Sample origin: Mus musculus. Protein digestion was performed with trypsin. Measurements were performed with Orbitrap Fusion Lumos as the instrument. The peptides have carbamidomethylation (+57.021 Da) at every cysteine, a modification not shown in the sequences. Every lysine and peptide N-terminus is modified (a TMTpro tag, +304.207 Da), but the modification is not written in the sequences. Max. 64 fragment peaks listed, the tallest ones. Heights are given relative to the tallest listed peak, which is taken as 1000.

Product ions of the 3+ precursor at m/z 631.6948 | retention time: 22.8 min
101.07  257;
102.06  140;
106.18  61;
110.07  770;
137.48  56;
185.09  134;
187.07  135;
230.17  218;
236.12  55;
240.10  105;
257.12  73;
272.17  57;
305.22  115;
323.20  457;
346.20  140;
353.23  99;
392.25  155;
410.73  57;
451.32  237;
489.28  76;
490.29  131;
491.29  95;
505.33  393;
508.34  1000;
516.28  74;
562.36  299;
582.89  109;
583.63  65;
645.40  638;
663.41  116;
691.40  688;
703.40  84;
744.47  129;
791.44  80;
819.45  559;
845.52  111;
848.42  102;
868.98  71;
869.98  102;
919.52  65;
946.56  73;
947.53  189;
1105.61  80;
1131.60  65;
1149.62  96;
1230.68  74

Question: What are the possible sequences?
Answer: SLGEQQTTVHGK, probability 0.99

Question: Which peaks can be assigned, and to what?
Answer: 101.07 (imm(Q)) | 102.06 (imm(E)) | 110.07 (imm(H)) | 187.07 (internal-GE) | 257.12 (internal-QQ) | 305.22 (whole tag) | 323.20 (y3^2) | 392.25 (b1) | 451.32 (y1) | 505.33 (b2) | 508.34 (y2) | 562.36 (b3) | 645.40 (y3) | 663.41 (a4) | 691.40 (b4) | 744.47 (y4) | 819.45 (b5) | 845.52 (y5) | 919.52 (a6) | 946.56 (y6) | 947.53 (b6) | 1131.60 (b8-H2O) | 1149.62 (b8) | 1230.68 (b9-H2O)

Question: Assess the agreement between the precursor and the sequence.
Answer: The mass error is +0.7 ppm, as the calculated m/z is 631.6944.

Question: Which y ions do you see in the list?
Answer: y1, y2, y3, y4, y5 and y6.

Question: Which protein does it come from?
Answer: GATOR1 complex protein DEPDC5 (Depdc5, P61460), residues 1043 to 1054.